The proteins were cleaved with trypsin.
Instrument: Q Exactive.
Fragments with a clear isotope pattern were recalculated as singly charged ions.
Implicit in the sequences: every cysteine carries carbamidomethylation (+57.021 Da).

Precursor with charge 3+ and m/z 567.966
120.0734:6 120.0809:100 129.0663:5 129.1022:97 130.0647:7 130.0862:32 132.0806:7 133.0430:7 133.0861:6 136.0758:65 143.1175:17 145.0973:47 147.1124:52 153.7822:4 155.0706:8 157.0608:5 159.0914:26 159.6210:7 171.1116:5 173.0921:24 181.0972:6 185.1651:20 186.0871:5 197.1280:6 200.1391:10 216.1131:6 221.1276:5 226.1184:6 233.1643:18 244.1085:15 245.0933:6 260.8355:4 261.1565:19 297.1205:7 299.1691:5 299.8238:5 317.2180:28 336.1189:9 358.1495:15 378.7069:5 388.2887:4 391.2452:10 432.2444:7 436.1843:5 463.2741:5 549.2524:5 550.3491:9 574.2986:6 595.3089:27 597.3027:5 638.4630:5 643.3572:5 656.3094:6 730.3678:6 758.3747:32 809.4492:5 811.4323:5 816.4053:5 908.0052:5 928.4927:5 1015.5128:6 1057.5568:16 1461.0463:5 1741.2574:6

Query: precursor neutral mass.
The calculation (m/z − 1.00728) × 3 returns 1700.876 Da.

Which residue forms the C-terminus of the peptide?
Residue: lysine (K).

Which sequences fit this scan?
LFQGQLSGLYYDGLK
How sure: 0.99

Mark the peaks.
120.0809: F immonium | 129.1022: y1-H2O | 136.0758: Y immonium | 147.1124: y1 | 130.0862: y1-NH3 | 758.3747: y6 | 317.2180: y3 | 595.3089: y5 | 261.1565: b2 | 233.1643: a2 | 143.1175: int. GL-CO | 336.1189: int. YDG | 432.2444: y4 | 574.2986: b5 | 1015.5128: y9 | 928.4927: y8 | 171.1116: int. GL | 186.0871: int. QG | 299.1691: int. GQL

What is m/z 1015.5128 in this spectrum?
The signal at m/z 1015.5128 corresponds to y9, namely the last 9 residues (SGLYYDGLK), charge 1+.